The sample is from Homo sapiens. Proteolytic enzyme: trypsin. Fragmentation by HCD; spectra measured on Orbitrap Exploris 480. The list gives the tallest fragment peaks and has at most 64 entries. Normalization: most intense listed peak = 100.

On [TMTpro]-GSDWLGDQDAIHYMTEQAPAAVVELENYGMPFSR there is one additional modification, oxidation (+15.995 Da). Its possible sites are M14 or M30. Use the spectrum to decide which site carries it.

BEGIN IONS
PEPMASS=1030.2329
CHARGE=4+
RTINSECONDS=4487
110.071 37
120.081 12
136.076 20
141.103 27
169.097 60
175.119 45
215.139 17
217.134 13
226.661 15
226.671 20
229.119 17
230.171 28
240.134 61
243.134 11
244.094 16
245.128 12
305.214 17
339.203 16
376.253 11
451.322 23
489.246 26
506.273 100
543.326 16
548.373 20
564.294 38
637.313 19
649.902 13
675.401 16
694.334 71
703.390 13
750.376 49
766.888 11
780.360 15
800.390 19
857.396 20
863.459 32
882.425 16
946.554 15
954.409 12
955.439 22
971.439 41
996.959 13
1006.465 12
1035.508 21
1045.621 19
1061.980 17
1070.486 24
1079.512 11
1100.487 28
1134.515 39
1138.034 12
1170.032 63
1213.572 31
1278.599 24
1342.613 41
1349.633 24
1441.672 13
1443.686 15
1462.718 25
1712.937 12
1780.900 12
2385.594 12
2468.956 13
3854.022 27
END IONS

M14 accounts for y6 at 694.334, y8 at 971.439 and y11 at 1342.613, which M30 cannot do. M14 carries the modification: [TMTpro]-GSDWLGDQDAIHYM[Oxidation]TEQAPAAVVELENYGMPFSR.

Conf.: secure, 99%
Fragment assignments: 110.07 imm H, 120.08 imm F, 136.08 imm Y, 141.10 int(AP-CO), 169.10 int(AP), 175.12 y1, 215.14 int(EL-CO), 229.12 int(VE), 240.13 int(APA), 243.13 int(EL), 244.09 int(DQ), 245.13 y2-NH3, 305.21 tag ion, 339.20 int(PAAV), 489.25 y4-NH3, 506.27 y4, 564.29 b3, 637.31 y5, 694.33 y6, 750.38 b4, 800.39 b12 2+, 857.40 y7, 863.46 b5, 954.41 y8-NH3, 955.44 b14 2+, 971.44 y8, 996.96 b15-H2O 2+, 1035.51 b7, 1061.98 b16-NH3 2+, 1070.49 b16 2+, 1100.49 y9, 1134.52 b17 2+, 1170.03 b18 2+, 1213.57 y10, 1278.60 b9, 1342.61 y11, 1349.63 b10, 1441.67 y12, 1462.72 b11